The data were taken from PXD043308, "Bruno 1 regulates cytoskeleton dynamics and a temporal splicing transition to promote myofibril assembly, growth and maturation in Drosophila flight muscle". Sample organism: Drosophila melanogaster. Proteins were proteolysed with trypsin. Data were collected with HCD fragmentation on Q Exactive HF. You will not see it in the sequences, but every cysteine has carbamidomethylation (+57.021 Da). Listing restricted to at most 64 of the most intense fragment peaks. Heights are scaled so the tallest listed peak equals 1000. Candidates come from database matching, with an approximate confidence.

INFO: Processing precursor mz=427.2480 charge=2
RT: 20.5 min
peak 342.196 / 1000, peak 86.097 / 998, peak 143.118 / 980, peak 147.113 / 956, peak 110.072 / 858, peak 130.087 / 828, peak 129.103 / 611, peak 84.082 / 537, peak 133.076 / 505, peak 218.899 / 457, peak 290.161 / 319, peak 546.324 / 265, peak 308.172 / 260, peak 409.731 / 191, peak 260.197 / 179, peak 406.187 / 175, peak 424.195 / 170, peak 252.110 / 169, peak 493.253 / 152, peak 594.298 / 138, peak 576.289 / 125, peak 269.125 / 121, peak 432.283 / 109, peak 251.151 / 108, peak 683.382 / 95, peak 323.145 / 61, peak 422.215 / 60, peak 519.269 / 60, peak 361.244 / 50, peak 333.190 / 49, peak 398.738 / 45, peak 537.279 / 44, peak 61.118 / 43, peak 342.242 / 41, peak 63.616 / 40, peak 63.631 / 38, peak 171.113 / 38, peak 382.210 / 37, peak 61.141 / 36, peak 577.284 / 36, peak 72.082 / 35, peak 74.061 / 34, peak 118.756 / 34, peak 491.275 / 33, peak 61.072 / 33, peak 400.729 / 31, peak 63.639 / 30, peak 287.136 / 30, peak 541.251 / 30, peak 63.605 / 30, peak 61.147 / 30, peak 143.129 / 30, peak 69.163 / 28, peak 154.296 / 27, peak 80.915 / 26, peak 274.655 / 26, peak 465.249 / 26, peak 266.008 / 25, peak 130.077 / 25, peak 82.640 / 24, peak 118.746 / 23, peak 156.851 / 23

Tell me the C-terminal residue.
Lysine, K.

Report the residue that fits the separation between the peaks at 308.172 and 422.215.
Peak-to-peak difference 114.043; matches asparagine (N), residue mass 114.043.

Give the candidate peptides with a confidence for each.
1. GLHNATIK (99%)

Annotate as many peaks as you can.
y1 at 147.113, y2 at 260.197, y3 at 361.244, y4 at 432.283, y5 at 546.324, y6 at 683.382, y6²⁺ at 342.196, y7²⁺ at 398.738, b2 at 171.113, b3 at 308.172, b4 at 422.215, b5 at 493.253, b6 at 594.298, y1-H2O at 129.103, y1-NH3 at 130.087, y6-H2O²⁺ at 333.190, b3-H2O at 290.161, b6-H2O at 576.289, a2 at 143.118, internal LH at 251.151, internal HN at 252.110, internal NAT-H2O at 269.125, internal NAT at 287.136, internal HNA at 323.145, internal HNAT at 424.195, Imm-T at 74.061, Imm-K-NH3 at 84.082, Imm-L/I at 86.097, Imm-H at 110.072

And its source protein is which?
Cyclope, isoform A (cype, Q9VMS1), residues 16 to 23.

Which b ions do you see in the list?
b2, b3, b4, b5 and b6.